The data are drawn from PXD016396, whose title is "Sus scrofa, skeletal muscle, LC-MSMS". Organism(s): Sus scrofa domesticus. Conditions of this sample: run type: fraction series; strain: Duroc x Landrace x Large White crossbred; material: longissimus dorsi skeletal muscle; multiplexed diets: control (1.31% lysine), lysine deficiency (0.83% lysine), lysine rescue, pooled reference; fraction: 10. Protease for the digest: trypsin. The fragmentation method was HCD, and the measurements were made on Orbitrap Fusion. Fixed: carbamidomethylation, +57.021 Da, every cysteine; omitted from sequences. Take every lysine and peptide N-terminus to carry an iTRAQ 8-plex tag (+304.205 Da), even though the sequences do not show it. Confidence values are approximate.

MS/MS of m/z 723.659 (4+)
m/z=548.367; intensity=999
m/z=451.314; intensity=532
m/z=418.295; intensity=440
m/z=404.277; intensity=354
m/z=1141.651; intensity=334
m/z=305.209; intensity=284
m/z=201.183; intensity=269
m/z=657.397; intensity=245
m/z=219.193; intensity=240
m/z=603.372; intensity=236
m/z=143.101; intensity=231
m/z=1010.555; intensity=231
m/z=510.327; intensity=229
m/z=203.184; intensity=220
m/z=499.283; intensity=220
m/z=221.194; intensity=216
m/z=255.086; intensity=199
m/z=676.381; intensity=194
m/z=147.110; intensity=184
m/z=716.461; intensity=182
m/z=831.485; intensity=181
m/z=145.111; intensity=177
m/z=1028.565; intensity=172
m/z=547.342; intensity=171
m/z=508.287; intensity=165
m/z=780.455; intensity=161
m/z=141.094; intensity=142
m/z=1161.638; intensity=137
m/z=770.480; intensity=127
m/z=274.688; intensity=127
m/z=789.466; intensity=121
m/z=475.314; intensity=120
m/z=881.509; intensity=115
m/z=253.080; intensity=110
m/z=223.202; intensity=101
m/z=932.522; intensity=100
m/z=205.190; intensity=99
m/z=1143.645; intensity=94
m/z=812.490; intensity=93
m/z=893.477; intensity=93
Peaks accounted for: 451.314 y1 | 780.455 y4 | 881.509 y5 | 475.314 b2 | 812.490 b5 | 305.209 cleaved tag
Proposed sequence: GISLHPELFSIDNGLLTPTMK
Reliability: 90%
Alternatives: n/a
Modified residues: only the fixed ones; Share of listed intensity explained: 15%; Protein match: Long-chain-fatty-acid--CoA ligase (ACSL1, A0A0B8S0C6); Precursor neutral mass: 2890.607 Da; Residues the ladder does not order: G1-I2, S3-H5, P6-L16, P18-M20